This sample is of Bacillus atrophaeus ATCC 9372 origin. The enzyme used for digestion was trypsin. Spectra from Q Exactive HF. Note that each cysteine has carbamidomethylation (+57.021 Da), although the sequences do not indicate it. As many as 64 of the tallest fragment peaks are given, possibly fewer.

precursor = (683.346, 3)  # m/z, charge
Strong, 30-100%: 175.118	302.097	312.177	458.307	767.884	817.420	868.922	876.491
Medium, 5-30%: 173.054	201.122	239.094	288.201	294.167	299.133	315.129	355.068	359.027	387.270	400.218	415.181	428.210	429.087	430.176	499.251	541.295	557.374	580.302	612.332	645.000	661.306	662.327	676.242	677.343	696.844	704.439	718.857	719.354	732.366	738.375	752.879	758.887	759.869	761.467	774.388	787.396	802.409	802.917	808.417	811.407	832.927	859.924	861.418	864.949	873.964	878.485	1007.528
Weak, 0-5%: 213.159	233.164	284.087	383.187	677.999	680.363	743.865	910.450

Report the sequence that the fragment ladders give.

At charge 3+, a precursor m/z of 683.346 gives a neutral mass of 2047.016 Da.

Reading from the C-terminal end, the y series starts at water plus a proton (19.018):
y1 175.118: +156.100 = R
y2 288.201: +113.083 = L/I
y3 387.270: +99.069 = V
y4 458.307: +71.037 = A
y5 557.374: +99.067 = V
y6 704.439: +147.065 = F
y7 761.467: +57.028 = G
y8 876.491: +115.024 = D
y9 1007.528: +131.037 = M
Delta (MH+ - last y): 1040.50 = a gap (residues unknown)

Here is the b series, read from the N-terminus and starting from a proton (1.007):
b? 315.129: +314.122 = a gap (could be Q + W, in either order)
b? 428.210: +113.081 = L/I
b? 541.295: +113.085 = L/I
b? 612.332: +71.037 = A

Between the cleavages of b 612.332 and y 1007.528, by the precursor mass: 429.17 = a gap (residues unknown)

Together the steps give [314.122 Da]LLA[429.17 Da]MDGFVAVLR, with each open stretch written as its mass. Each L may be isoleucine.

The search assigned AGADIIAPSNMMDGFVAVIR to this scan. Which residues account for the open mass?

The gap of 314.122 is AGAD, calculated 314.123.
The gap of 429.17 is PSNM, calculated 429.168.
Its calculated mass is 2047.023 Da, and the precursor gives 2047.016.

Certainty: 99%
Fragment annotation: y_1 = 175.118, y_2 = 288.201, y_3 = 387.270, y_4 = 458.307, y_5 = 557.374, y_6 = 704.439, y_7 = 761.467, y_8 = 876.491, y_9 = 1007.528, y_13++ = 718.857, b_4 = 315.129, b_5 = 428.210, b_6 = 541.295, b_7 = 612.332, a_5 = 400.218, parent-H2O+++ = 677.343, int PSN = 299.133, int PSNM = 430.176, int PSNMMD = 676.242, y_13++ 13C = 719.354